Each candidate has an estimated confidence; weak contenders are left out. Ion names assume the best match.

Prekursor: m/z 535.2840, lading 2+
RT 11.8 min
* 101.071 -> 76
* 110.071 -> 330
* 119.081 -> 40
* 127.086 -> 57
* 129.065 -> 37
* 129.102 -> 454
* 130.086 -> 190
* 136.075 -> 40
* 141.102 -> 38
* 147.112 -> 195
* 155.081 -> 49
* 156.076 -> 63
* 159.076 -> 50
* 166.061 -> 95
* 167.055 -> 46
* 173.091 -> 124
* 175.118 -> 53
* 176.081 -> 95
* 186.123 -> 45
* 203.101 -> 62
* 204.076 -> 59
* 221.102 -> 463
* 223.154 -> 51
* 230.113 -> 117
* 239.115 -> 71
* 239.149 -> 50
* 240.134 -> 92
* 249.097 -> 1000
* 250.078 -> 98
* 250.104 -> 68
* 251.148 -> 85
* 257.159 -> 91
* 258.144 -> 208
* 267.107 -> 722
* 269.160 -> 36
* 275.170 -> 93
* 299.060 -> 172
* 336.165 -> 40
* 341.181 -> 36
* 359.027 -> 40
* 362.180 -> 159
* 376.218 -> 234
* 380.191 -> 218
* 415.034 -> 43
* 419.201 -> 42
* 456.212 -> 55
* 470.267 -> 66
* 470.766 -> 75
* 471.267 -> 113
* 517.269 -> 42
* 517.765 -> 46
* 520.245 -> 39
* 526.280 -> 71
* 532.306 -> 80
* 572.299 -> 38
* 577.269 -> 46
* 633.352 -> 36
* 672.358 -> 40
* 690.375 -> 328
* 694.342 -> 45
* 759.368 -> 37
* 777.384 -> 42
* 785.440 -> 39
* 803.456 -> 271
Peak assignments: y1 +K 147.112; y2 +Q 275.170; y3 +T 376.218; y5 +GV 532.306; y6 +T 633.352; y7 +G 690.375; y8 +L 803.456; y9(2+) +H 470.766; b2 +EH 267.107; b3 +L 380.191; b7 694.342; y1-18 129.102; y1-17 130.086; y2-18 257.159; y2-17 258.144; y7-18 672.358; b2-18 249.097; b3-18 362.180; b4-18 419.201; b5-18 520.245; b6-18 577.269; b8-18 777.384; a2 239.115; p-18(2+) 526.280; int GT 159.076; int HL-28 223.154; int TQ 230.113; int HL 251.148; imm(Q) 101.071; imm(H) 110.071
First choice: EHLGTGVTQK
Match confidence: 99%
Calculated monoisotopic mass: 1068.5564 Da
Intensity explained: 69%
Backbone bonds with an ion: 8 of 9
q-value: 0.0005
Precursor neutral mass: 1068.553 Da

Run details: Digestion: trypsin. Instrument: Q Exactive, HCD.